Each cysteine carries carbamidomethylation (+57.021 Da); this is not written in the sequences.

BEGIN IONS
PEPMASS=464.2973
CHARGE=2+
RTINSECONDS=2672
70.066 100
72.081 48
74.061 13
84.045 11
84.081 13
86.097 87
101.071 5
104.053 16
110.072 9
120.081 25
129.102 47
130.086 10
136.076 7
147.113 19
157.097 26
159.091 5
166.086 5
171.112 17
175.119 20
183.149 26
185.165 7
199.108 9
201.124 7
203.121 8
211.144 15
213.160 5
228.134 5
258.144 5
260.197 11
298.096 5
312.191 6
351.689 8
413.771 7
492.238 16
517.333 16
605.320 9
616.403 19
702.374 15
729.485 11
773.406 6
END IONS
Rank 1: TPLVGSLLK (prob. 99%)
Modified residues: none; Molecular formula: C43H78N10O12; Theoretical neutral mass: 926.5801 Da; Error: -0.0 ppm; Explained intensity: 75%; Backbone bonds with an ion: 6 of 8; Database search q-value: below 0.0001; Measured neutral mass: 926.580 Da
Fragment matches: 70.066: imm. P, 72.081: imm. V, 74.061: a1, 84.081: imm. K-NH3, 86.097: imm. L/I, 129.102: y1-H2O, 130.086: y1-NH3, 147.113: y1, 157.097: int(VG), 171.112: a2, 183.149: int(PL-CO), 185.165: int(LV-CO), 199.108: b2, 201.124: int(SL), 211.144: int(PL), 213.160: int(LV), 258.144: int(GSL), 260.197: y2, 312.191: b3, 413.771: y8^2, 517.333: y5, 616.403: y6, 729.485: y7

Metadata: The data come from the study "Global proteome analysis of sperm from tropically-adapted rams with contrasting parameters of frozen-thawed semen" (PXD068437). Species sampled: Ovis aries. Conditions of this sample: strain: hair sheep. Digestion: trypsin. Mass spectrometer used: Q Exactive Plus.